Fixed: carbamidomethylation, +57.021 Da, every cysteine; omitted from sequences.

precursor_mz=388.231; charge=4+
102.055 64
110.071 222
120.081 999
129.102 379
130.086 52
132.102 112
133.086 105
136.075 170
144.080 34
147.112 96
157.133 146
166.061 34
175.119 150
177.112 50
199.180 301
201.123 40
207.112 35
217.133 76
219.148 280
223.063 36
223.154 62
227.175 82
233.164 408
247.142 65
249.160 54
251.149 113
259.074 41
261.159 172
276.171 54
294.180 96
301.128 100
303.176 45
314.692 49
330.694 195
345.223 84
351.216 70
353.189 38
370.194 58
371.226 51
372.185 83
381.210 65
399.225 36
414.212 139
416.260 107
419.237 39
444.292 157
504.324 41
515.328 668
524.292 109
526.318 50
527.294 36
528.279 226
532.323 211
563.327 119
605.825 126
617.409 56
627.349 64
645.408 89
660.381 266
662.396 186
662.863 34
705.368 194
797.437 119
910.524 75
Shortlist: {"LLLYHLHPFLQR": "near certain"}
Mods: none
Elemental formula: C76H116N20O15
Matched intensity: 39%
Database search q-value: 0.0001
Residues the ladder does not order: none
Fragment matches:
* 110.071 = Imm-H
* 120.081 = Imm-F
* 136.075 = Imm-Y
* 175.119 = y1
* 199.180 = a2
* 227.175 = b2
* 303.176 = y2
* 330.694 = y5^2
* 399.225 = y6^2
* 414.212 = internal-LYH
* 416.260 = y3
* 524.292 = y8^2
* 527.294 = internal-LLYH
* 563.327 = y4
* 605.825 = y9^2
* 660.381 = y5
* 797.437 = y6
* 910.524 = y7

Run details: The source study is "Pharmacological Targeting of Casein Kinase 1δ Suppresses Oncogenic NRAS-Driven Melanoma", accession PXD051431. Sample: Homo sapiens. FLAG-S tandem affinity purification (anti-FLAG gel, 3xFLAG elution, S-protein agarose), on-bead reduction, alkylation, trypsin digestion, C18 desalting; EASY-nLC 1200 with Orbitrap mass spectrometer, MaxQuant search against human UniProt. Conditions of this sample: material: cells; treatment: bait: FLAG-S-USP46; extract: tandem affinity purification (anti-FLAG then S-protein). Proteins were subjected to digestion with trypsin. Tandem mass spectra were obtained on Q Exactive by means of HCD fragmentation.